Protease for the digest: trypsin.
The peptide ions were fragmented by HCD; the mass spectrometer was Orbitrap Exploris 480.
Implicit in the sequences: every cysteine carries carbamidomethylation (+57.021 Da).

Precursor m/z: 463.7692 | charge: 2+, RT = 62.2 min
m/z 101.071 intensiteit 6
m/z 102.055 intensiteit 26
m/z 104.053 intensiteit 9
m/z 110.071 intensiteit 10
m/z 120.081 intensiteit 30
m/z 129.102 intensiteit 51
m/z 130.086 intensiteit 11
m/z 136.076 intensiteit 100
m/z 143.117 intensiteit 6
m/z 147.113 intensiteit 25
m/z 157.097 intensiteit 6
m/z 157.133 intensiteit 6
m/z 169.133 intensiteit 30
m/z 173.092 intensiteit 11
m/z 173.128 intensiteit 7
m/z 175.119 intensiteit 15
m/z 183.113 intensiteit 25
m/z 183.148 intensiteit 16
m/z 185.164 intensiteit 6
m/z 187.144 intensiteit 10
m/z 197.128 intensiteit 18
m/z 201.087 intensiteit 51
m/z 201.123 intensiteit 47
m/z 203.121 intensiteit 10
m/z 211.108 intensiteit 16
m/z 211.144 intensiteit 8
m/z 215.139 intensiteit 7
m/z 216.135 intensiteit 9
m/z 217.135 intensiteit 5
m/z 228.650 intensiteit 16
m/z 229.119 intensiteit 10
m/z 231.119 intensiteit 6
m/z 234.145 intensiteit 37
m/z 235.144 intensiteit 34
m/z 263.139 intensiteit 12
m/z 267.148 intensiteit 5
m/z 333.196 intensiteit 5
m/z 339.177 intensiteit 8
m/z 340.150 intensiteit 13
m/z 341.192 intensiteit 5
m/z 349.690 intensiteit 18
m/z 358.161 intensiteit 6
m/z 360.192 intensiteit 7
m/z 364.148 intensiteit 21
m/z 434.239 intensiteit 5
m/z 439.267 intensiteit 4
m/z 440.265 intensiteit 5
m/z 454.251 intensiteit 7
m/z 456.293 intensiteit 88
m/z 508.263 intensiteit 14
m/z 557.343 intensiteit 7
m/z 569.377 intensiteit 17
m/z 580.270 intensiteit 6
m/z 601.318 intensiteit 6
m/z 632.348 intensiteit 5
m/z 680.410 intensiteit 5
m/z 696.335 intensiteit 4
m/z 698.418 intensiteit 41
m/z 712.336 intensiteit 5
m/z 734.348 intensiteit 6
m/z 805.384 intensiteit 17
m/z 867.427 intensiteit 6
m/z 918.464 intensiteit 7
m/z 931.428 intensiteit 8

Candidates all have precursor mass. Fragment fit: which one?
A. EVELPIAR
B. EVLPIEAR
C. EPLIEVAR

A, EVELPIAR. The counts of b and y ions that match are 7 for A, 3 for B and 1 for C.

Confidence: 0.99
Peak labels:
| m/z | ion |
|---|---|
| 175.119 | y1 |
| 456.293 | y4 |
| 228.650 | y4^2 |
| 569.377 | y5 |
| 698.418 | y6 |
| 229.119 | b2 |
| 358.161 | b3 |
| 439.267 | y4-NH3 |
| 680.410 | y6-H2O |
| 211.108 | b2-H2O |
| 340.150 | b3-H2O |
| 102.055 | a1 |
| 201.123 | a2 |